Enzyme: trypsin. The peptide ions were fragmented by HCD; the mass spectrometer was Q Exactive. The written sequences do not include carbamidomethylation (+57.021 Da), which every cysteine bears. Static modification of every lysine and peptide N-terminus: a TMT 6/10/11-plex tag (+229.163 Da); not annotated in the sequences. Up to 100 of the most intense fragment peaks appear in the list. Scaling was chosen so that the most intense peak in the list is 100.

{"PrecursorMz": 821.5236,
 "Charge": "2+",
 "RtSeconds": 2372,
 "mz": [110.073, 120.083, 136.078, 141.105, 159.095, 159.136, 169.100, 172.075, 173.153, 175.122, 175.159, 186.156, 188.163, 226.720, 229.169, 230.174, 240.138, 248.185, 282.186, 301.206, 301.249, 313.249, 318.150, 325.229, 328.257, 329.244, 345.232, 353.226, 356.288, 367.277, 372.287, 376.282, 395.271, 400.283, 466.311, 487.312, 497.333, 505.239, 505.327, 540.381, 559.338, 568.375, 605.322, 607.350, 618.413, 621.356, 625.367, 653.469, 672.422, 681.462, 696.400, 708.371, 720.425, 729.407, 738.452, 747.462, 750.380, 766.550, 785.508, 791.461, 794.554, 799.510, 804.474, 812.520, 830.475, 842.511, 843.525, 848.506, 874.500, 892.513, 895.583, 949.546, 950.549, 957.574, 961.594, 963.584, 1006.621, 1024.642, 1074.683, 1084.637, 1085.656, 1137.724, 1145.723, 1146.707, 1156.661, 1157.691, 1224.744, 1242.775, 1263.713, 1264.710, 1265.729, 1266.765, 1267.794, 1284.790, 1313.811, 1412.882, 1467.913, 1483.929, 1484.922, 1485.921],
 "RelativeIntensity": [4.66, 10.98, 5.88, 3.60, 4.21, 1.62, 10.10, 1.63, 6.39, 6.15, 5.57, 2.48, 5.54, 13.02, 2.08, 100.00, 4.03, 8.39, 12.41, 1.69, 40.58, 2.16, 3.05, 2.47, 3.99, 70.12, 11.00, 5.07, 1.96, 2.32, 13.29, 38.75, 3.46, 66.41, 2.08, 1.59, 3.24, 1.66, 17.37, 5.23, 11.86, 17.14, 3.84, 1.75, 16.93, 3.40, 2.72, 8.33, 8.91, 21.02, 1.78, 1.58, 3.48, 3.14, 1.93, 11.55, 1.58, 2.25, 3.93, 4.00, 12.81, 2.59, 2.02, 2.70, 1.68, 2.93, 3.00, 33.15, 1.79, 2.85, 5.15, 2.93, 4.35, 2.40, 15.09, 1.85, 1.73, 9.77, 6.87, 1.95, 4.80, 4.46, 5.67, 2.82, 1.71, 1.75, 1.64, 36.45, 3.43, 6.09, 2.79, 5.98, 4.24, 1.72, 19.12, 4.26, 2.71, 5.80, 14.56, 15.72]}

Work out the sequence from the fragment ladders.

A neutral mass of 1641.033 Da follows from the precursor at m/z 821.5236 with charge 2+.

Start at 19.018 (water plus a proton) and follow the y series from the C-terminus:
y1 376.282: +357.264 = K(+229.16)
y2 505.327: +129.045 = E
y3 618.413: +113.086 = L/I
y4 747.462: +129.049 = E
y5 848.506: +101.044 = T
y6 961.594: +113.088 = L/I
y7 1074.683: +113.089 = L/I
y8 1145.723: +71.040 = A
y9 1242.775: +97.052 = P
y10 1313.811: +71.036 = A
Interval from the last y ion to the full peptide (MH+): 328.23 = V with the terminal +229.16

With a proton (1.007) as the starting point, the b ladder from the N-terminus reads:
b1 329.244: +328.237 = V with the terminal +229.16
b2 400.283: +71.039 = A
b3 497.333: +97.050 = P
b4 568.375: +71.042 = A
b5 681.462: +113.087 = L/I
b6 794.554: +113.092 = L/I
b8 1024.642: +230.088 = perhaps E + T (order unknown)
b9 1137.724: +113.082 = L/I
b10 1266.765: +129.041 = E
How far from the last b ion to MH+ minus water? 357.26 = K(+229.16)

Matched peptide: VAPALITELEK. Calculated mass: 1641.012 Da. The steps do not tell L from I, so the letters chosen there are not shown by the ladders.

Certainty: 99%
Interpreted peaks: intact tag at 230.17, b(1) at 329.24, b(2) at 400.28, a(1) at 301.25, y(1) at 376.28, y(9) at 1242.78, y(5) at 848.51, b(5) at 681.46, y(10) at 1313.81, y(2) at 505.33, b(4) at 568.38, y(3) at 618.41, y(6) at 961.59, a(2) at 372.29, b(6) at 794.55, internal PAL at 282.19, y(4) at 747.46, internal AP at 169.10, b(8) at 1024.64, a(5) at 653.47, y(7) at 1074.68, b(10) at 1266.77, y(8) at 1145.72, a(4) at 540.38, internal APAL at 353.23, b(9) at 1137.72, internal APA at 240.14, internal AP-CO at 141.11, internal PALI at 395.27, b(3) at 497.33, y(8)+i at 1146.71, internal PALITE at 625.37, precursor-H2O^2 at 812.52, a(6) at 766.55, y(2)-H2O at 487.31